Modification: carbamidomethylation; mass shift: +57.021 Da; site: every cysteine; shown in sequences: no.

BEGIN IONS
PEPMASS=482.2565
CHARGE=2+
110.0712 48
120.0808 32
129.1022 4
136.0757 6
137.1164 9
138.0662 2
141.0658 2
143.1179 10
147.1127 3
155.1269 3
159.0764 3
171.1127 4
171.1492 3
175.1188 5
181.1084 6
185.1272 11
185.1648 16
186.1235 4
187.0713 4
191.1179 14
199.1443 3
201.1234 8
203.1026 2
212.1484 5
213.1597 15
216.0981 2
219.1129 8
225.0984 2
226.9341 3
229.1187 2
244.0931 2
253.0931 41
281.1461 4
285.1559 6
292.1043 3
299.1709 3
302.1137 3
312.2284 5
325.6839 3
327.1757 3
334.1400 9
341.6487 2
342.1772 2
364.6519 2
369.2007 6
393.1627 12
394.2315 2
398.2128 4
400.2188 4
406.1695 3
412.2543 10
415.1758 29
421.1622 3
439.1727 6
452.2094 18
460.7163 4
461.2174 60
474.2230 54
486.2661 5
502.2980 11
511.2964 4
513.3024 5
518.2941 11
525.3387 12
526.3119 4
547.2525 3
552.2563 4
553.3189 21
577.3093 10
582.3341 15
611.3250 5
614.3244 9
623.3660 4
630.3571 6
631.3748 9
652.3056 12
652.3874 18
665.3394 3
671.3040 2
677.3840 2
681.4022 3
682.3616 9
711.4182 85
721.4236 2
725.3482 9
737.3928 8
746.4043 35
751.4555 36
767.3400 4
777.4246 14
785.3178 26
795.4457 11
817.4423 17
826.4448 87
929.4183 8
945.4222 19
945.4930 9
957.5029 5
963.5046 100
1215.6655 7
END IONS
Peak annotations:
185.1272: y1
299.1709: y2
412.2543: y3
525.3387: y4
711.4182: y5
826.4448: y6
253.0931: b2
439.1727: b3
552.2563: b4
665.3394: b5
421.1622: b3-H2O
225.0984: a2
963.5046: precursor
110.0712: H immonium
Match: HDWIINR[Label:13C(6)15N(4)] (confidence 0.99)
PTMs: a heavy SILAC label on R7
Calculated monoisotopic mass: 962.4962 Da
Cleavages seen: 6 of 6
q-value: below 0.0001
Neutral mass: 962.498 Da
Residues whose order the peaks leave open: none

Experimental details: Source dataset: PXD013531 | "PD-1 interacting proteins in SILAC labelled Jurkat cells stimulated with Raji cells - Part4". organism=Homo sapiens. Conditions of this sample: strain: Jurkat T cells with heavy-labelled Raji B cells; material: PD-1-OST affinity-purified complexes from cell lysate; extract: Strep-Tactin affinity purification. Proteins were digested with trypsin. Recorded on Orbitrap Fusion Lumos. Fragment m/z values are singly charged equivalents where a charge could be assigned, and as recorded otherwise.